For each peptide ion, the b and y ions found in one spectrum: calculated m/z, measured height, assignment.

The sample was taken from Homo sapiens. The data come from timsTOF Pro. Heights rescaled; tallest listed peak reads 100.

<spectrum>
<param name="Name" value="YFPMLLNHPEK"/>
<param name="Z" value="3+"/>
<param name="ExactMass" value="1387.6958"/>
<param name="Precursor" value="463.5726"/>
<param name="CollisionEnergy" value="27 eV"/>
<m_z>373.208 425.743 510.267 539.789 613.324 624.310 737.394 850.478 981.519</m_z>
<int>50 76 100 39 31 40 31 49 41</int>
<assignment>"y3" "y7^2" "y4" "y9^2" "y10^2" "y5" "y6" "y7" "y8"</assignment>
</spectrum>

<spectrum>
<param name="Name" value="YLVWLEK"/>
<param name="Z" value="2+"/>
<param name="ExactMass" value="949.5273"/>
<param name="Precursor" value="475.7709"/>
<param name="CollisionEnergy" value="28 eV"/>
<m_z>276.155 277.155 376.223 389.239 562.302 575.319 674.387 675.386 787.471</m_z>
<int>30 42 27 26 4 27 100 67 28</int>
<assignment>"y2" "b2" "b3" "y3" "b4" "y4" "y5" "b5" "y6"</assignment>
</spectrum>

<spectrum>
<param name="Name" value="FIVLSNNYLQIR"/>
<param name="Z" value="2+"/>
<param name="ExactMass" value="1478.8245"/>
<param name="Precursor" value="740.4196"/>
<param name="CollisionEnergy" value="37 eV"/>
<m_z>261.160 360.228 416.262 473.312 529.346 560.344 692.409 788.430 806.452 920.495 1007.527 1120.611 1219.679</m_z>
<int>38 83 42 48 50 34 50 8 22 62 100 60 33</int>
<assignment>"b2" "b3" "y3" "b4" "y4" "b5" "y5" "b7" "y6" "y7" "y8" "y9" "y10"</assignment>
</spectrum>

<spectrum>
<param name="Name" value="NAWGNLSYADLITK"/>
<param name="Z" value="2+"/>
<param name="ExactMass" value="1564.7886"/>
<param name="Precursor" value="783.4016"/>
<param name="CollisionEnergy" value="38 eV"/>
<m_z>372.167 660.393 910.488 1023.572 1137.615 1194.636</m_z>
<int>100 46 83 72 64 57</int>
<assignment>"b3" "y6" "y8" "y9" "y10" "y11"</assignment>
</spectrum>

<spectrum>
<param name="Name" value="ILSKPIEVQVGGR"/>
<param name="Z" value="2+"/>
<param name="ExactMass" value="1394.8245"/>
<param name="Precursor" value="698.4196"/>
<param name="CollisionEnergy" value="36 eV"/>
<m_z>442.302 516.289 615.357 652.439 744.400 857.484 880.550 954.537 1082.632 1169.664</m_z>
<int>40 51 69 70 46 99 17 100 33 50</int>
<assignment>"b4" "y5" "y6" "b6" "y7" "y8" "b8" "y9" "y10" "y11"</assignment>
</spectrum>

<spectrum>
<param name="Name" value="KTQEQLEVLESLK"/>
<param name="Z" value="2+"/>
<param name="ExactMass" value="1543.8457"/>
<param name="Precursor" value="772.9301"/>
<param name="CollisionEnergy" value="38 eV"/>
<m_z>476.271 589.356 615.310 688.424 728.394 817.467 930.551 1058.609 1069.589 1198.631 1398.747</m_z>
<int>100 54 22 65 61 92 31 52 67 64 25</int>
<assignment>"y4" "y5" "b5" "y6" "b6" "y7" "y8" "y9" "b9" "b10" "b12"</assignment>
</spectrum>

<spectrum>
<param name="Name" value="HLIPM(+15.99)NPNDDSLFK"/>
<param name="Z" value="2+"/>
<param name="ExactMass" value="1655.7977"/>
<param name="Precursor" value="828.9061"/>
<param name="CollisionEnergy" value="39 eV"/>
<m_z>251.150 294.181 364.234 494.297 608.323 609.324 722.365 935.447 1048.488 1049.490 1293.578 1406.662</m_z>
<int>77 61 80 86 65 72 100 62 35 40 79 20</int>
<assignment>"b2" "y2" "b3" "y4" "b5" "y5" "b6" "y8" "b9" "y9" "y11" "y12"</assignment>
</spectrum>

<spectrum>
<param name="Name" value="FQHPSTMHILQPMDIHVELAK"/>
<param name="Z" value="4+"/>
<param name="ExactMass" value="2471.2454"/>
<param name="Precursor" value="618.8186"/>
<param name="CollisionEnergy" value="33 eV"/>
<m_z>331.234 413.193 460.277 559.345 597.278 660.830 696.404 698.326 809.488 829.366 832.390 924.515 938.495 1030.537 1055.555 1152.608 1280.667</m_z>
<int>66 66 50 76 72 75 59 25 98 65 77 55 10 100 99 78 46</int>
<assignment>"y3" "b3" "y4" "y5" "b5" "b11^2" "y6" "b6" "y7" "b7" "b14^2" "y8" "y16^2" "y18^2" "y9" "y10" "y11"</assignment>
</spectrum>

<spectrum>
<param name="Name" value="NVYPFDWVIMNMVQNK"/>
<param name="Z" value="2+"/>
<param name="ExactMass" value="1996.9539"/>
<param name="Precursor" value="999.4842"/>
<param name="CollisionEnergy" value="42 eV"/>
<m_z>389.214 733.366 736.330 977.491 1265.602</m_z>
<int>37 100 21 50 45</int>
<assignment>"y3" "y6" "b6" "y8" "b10"</assignment>
</spectrum>

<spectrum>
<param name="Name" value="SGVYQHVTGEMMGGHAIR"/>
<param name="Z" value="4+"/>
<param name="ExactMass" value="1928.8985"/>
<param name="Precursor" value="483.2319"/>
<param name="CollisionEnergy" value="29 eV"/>
<m_z>288.203 359.240 371.195 407.193 553.320 580.271 610.342 741.382 872.423 872.426 1058.487 1058.490 1159.535 1258.603</m_z>
<int>20 60 62 100 31 29 70 45 71 30 26 17 39 26</int>
<assignment>"y2" "y3" "y7^2" "b4" "y5" "y11^2" "y6" "y7" "y8" "b8" "y10" "b10" "y11" "y12"</assignment>
</spectrum>

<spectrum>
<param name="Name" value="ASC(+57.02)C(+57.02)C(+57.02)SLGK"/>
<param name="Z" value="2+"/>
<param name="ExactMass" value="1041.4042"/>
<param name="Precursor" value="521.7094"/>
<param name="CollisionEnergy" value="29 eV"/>
<m_z>317.218 564.281 724.312 884.342 971.374</m_z>
<int>68 43 100 66 34</int>
<assignment>"y3" "y5" "y6" "y7" "y8"</assignment>
</spectrum>